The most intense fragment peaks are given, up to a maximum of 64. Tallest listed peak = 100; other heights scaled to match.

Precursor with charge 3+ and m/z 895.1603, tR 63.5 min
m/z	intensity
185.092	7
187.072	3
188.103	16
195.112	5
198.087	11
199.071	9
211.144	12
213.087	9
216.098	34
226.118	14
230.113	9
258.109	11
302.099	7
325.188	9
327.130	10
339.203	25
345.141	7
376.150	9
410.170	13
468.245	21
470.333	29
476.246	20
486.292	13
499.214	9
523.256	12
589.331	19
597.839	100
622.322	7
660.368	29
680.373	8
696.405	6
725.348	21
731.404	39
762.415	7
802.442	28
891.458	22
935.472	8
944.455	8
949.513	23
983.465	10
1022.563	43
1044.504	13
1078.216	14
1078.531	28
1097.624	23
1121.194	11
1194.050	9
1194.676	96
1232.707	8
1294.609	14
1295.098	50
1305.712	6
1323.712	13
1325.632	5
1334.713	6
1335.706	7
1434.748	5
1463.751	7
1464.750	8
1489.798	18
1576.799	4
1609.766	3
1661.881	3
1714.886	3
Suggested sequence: AASIKQPPGTAPLQEPPDSSLQPLLK
ID confidence: 0.90
Not ruled out: none
Calculated monoisotopic mass: 2682.4592 Da | Precursor mass error: -0.1 ppm | Explained intensity: 43% | Bonds covered: 8 of 25 | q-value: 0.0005 | Residues whose order the peaks leave open: A1-S3, I4-P7, P8-A11, P12-L13, P17-Q22, P23-K26
Peak assignments: 230.113 (b3) | 325.188 (b4-H2O) | 339.203 (internal-PLQ) | 468.245 (internal-PLQE) | 470.333 (y4) | 589.331 (y11-NH3(2+)) | 597.839 (y11(2+)) | 696.405 (b7) | 891.458 (b18-NH3(2+)) | 1022.563 (b11) | 1097.624 (y10) | 1194.676 (y11) | 1232.707 (b13) | 1305.712 (y12-H2O) | 1323.712 (y12) | 1434.748 (y13-NH3) | 1489.798 (b15)

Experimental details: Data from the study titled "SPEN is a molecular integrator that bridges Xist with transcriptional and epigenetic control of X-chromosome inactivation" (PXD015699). The sample was obtained from Mus musculus. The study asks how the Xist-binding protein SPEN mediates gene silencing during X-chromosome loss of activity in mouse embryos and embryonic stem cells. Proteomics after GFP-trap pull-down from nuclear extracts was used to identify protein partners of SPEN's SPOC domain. Protein cleavage by trypsin. Peptides were fragmented with HCD and the spectra were recorded on Q Exactive HF-X.